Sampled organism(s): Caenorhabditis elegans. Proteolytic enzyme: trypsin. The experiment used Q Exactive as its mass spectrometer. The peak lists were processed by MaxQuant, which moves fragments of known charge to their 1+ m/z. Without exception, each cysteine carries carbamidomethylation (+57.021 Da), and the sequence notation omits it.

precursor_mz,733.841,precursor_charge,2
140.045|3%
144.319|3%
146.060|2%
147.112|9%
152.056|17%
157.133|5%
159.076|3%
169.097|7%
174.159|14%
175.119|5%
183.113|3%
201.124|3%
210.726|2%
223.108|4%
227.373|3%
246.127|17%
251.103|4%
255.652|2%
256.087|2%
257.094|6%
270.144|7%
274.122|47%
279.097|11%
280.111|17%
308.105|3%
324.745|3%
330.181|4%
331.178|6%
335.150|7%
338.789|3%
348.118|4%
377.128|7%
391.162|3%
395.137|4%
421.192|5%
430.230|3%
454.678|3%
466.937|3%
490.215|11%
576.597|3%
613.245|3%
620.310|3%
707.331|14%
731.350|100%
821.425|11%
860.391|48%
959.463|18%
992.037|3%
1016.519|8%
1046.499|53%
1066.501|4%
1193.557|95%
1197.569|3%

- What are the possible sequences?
  ICFSVEPVAECR 99%

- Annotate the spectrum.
  175.119 [y1 +R], 335.150 [y2 +C], 731.350 [y6], 860.391 [y7 +E], 959.463 [y8 +V], 1046.499 [y9 +S], 1193.557 [y10 +F], 274.122 [b2 +IC], 421.192 [b3 +F], 490.215 [b4-H2O], 246.127 [a2], 280.111 [int CF-CO], 308.105 [int CF], 377.128 [int CFS-H2O], 395.137 [int CFS]

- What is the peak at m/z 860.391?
  The signal at m/z 860.391 corresponds to y7, namely the last 7 residues (EPVAECR), charge 1+.

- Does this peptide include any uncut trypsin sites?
  Missed sites: 0.

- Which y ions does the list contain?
  y1, y2, y6, y7, y8, y9 and y10.

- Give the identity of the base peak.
  The peak at m/z 731.350 belongs to y6, i.e. the last 6 residues (PVAECR), charge 1+.